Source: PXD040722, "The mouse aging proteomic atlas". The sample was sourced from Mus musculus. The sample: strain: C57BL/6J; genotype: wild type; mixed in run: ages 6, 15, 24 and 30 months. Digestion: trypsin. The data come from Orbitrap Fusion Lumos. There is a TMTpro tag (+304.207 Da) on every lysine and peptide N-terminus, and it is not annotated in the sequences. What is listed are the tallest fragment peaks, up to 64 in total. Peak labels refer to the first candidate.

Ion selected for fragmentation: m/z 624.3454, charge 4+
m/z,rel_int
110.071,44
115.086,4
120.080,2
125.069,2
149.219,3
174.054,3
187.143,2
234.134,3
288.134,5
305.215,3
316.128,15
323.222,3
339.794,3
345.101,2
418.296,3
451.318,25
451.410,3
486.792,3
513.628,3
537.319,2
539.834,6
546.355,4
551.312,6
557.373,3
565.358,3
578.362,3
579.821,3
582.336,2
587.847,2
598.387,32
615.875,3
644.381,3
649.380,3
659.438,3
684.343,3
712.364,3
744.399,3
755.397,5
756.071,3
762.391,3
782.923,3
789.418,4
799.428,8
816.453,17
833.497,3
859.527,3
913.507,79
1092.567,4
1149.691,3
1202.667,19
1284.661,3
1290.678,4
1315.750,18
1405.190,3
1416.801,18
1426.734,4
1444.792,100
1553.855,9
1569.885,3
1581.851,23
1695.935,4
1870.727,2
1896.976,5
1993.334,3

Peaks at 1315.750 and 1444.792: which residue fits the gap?
A difference of 129.042 is observed; it matches glutamate (E), residue mass 129.043.

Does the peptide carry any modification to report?
Yes, this peptide carries dioxidation on W13.

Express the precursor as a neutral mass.
M = (m/z − 1.00728) × 4 = 2493.352 Da.

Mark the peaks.
mz,ion
451.32,y(1) +K
598.39,y(2) +F
816.45,y(3) +W[Dioxidation]
913.51,y(4) +P
418.30,b(1) +L
486.79,b(6)²⁺
551.31,b(7)²⁺ +E
1202.67,b(8) +T
1315.75,b(9) +L
1444.79,b(10) +E
1581.85,b(11) +H
1896.98,b(13) +PW[Dioxidation]
799.43,y(3)-NH3
557.37,b(2)-NH3
782.92,b(11)-NH3²⁺
1416.80,a(10)
1553.86,a(11)
288.13,internal PW[Dioxidation]-CO
316.13,internal PW[Dioxidation]
110.07,imm(H)
120.08,imm(F)
305.22,intact tag

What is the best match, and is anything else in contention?
LRPTAEETLEHPW[Dioxidation]FK
Est. probability: 90%

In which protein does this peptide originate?
Striated muscle-specific serine/threonine-protein kinase (Speg, Q62407), residues 1846 to 1860.

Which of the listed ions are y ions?
y1, y2, y3 and y4.

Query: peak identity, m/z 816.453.
The identity of the m/z 816.453 peak is y(3): the last 3 residues (WFK), charge 1+.

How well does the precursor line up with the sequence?
Since the calculated m/z is 624.3451, the error works out to +0.5 ppm.